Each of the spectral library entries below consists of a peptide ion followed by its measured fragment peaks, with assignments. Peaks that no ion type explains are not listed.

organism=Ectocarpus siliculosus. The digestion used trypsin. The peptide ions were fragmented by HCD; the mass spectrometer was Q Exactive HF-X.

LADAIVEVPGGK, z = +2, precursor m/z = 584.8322
84.045 46 imm E-H2O
84.082 88 imm K-NH3
86.097 759 imm L/I
102.055 52 imm E
129.103 179 y1-H2O
130.087 30 y1-NH3
147.113 70 y1
155.082 27 int PG
157.134 442 a2
159.077 32 int AD-CO
169.134 28 int VP-CO
185.129 364 b2
187.072 58 int AD
197.129 26 int VP
201.123 33 int VE-CO
204.135 38 y2
212.104 27 int PGG
229.118 44 int VE
258.109 88 int ADA
261.156 32 y3
300.156 446 b3
340.198 43 y4-H2O
342.203 27 int IVE
343.198 122 y7++
358.209 999 y4
371.193 291 b4
399.227 33 int DAIV
413.237 40 int AIVE
456.284 50 a5
457.279 137 y5
484.275 37 b5
685.389 385 y7
712.389 21 b7
798.472 130 y8
869.514 48 y9
984.536 99 y10
1055.579 48 y11
Conf.: 99%